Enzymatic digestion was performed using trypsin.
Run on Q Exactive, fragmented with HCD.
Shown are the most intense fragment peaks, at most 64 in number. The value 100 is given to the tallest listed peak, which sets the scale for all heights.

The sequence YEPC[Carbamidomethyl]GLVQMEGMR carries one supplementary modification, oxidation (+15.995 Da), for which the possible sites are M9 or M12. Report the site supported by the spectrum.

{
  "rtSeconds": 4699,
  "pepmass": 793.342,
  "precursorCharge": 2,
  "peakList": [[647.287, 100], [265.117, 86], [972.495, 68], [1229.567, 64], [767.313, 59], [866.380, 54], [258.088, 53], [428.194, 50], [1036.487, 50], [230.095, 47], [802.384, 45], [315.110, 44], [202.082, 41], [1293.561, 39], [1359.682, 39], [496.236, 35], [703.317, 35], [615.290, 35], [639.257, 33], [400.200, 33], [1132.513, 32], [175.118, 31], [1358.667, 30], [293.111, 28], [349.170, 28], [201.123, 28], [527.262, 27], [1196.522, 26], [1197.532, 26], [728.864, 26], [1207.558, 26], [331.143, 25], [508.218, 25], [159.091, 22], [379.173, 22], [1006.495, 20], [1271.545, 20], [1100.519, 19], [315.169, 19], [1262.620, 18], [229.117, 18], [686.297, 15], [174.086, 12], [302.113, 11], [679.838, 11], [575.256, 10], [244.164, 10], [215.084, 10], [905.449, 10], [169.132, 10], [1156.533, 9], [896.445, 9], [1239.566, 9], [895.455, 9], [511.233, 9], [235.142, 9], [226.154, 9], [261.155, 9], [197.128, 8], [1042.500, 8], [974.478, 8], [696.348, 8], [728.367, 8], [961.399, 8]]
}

M12 carries the modification: YEPC[Carbamidomethyl]GLVQMEGM[Oxidation]R. A fit to y3 at 379.173 and y4 at 508.218 is obtained with M12 and not with M9.

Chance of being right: 99%
Peak assignments: y11(2+) at 647.287, a2 at 265.117, y11-CH4SO at 1229.567, y6 at 767.313, y7 at 866.380, int(PC[Carbamidomethyl]GL) at 428.194, y9 at 1036.487, y7-CH4SO at 802.384, int(PC[Carbamidomethyl]G) at 315.110, y11 at 1293.561, y6-CH4SO at 703.317, y11-CH4SO(2+) at 615.290, y5 at 639.257, y10-CH4SO at 1132.513, y1 at 175.118, b2 at 293.111, int(PC[Carbamidomethyl]GLV) at 527.262, y10 at 1196.522, y10 M+1 at 1197.532, int(C[Carbamidomethyl]GL) at 331.143, y4 at 508.218, y3 at 379.173, y5-CH4SO at 575.256